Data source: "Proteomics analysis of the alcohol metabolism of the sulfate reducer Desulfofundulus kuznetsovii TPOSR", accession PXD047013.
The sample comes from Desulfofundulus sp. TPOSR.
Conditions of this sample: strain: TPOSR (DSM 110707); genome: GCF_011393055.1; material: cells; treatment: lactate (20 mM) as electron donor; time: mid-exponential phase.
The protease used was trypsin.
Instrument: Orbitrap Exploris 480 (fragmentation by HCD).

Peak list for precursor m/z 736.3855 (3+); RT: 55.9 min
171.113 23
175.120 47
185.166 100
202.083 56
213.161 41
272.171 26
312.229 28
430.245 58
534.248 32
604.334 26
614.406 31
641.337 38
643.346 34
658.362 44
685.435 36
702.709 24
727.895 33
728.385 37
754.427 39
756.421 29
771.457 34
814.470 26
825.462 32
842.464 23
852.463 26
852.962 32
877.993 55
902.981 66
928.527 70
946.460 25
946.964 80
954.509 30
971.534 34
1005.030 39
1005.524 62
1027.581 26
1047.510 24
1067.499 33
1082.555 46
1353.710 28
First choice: TPGFTGADLANLVNEAALLAAR + a sodium ion in place of a proton (+21.982 Da) (site open)
Confidence: 0.40
Other possibilities: anything else (0.60)
Annotation: {"171.113": "a_2", "175.120": "y_1", "614.406": "y_6", "685.435": "y_7", "702.709": "y_21(3+)", "814.470": "y_8", "852.463": "y_17(2+)", "852.962": "y_17(2+) isotope", "902.981": "y_18(2+)", "928.527": "y_9", "1005.030": "y_20(2+)", "1005.524": "y_20(2+) isotope", "1027.581": "y_10"}